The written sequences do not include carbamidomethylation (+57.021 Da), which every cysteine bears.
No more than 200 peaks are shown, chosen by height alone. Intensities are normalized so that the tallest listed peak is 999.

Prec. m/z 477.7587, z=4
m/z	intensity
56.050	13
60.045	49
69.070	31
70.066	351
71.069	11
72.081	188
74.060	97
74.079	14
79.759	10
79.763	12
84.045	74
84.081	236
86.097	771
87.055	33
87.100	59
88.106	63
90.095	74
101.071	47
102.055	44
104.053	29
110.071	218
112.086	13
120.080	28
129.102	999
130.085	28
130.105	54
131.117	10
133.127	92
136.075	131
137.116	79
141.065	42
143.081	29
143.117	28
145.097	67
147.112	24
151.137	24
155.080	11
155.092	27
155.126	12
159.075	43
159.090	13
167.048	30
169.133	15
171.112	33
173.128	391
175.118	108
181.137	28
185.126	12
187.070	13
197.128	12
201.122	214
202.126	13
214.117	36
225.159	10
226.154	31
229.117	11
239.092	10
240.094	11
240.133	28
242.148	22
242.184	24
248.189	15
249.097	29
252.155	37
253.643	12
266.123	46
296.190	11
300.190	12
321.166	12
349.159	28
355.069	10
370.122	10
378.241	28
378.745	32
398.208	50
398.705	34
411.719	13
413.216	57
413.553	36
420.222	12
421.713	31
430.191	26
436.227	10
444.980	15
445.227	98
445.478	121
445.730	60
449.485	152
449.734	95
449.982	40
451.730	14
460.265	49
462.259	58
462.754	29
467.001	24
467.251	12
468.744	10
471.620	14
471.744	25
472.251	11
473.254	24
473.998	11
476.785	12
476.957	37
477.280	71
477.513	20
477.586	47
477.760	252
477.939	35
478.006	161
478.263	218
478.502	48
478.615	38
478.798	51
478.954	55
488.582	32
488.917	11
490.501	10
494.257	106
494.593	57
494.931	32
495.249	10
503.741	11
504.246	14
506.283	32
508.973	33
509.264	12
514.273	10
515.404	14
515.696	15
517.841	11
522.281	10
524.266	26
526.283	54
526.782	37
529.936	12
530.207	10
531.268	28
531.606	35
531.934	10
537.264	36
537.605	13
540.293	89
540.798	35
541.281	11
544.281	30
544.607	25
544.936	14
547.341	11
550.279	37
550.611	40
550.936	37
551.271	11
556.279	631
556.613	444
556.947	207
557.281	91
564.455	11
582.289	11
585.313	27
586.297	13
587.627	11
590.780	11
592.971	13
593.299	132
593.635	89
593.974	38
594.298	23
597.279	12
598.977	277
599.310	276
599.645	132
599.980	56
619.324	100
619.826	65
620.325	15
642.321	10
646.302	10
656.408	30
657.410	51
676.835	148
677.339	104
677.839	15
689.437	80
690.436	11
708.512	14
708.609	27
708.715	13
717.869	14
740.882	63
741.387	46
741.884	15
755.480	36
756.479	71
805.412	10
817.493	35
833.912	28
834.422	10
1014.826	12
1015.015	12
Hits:
  IKGEKDWQKYETARR (99%)
Explained intensity: 42%; Bond coverage: 10 of 14; Species: Homo sapiens; Precursor neutral mass: 1907.006 Da; Order not shown by the fragments: G3-E4, Y10-E11, T12-R14
Annotated peaks: y1 (175.118), y4++ (252.155), y6++ (398.208), y7++ (462.259), y8++ (526.283), y9++ (619.324), y9+++ (413.216), y10++ (676.835), y11++ (740.882), y11+++ (494.257), y13++ (833.912), y13+++ (556.279), y14+++ (598.977), y14++++ (449.485), b2 (242.184), b2-NH3 (225.159), b7-H2O++ (420.222), precursor-H2O++++ (473.254), int(GEKD) (430.191), Imm-T (74.060), Imm-E-H2O (84.045), Imm-K-NH3 (84.081), Imm-L/I (86.097), Imm-Q (101.071), Imm-E (102.055), Imm-R-NH3 (112.086), Imm-Y (136.075), Imm-W (159.090), Imm-L/I isotope (87.100), y9+++ isotope (413.553), y14++++ isotope (449.734), y14++++ 2nd isotope (449.982), y11+++ isotope (494.593), y11+++ 2nd isotope (494.931), y8++ isotope (526.782), y13+++ isotope (556.613), y13+++ 2nd isotope (556.947), y13+++ 3rd isotope (557.281), y14+++ isotope (599.310), y14+++ 2nd isotope (599.645), y14+++ 3rd isotope (599.980), y9++ isotope (619.826), y9++ 2nd isotope (620.325), y10++ isotope (677.339), y10++ 2nd isotope (677.839), y11++ isotope (741.387), y11++ 2nd isotope (741.884)

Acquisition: Sample species: Homo sapiens. Sample details: strain: U2OS; material: cells; extract: nuclear fraction; method: SILAC labelling, Q Exactive. Proteins were subjected to digestion with trypsin. Peptide fragmentation: HCD.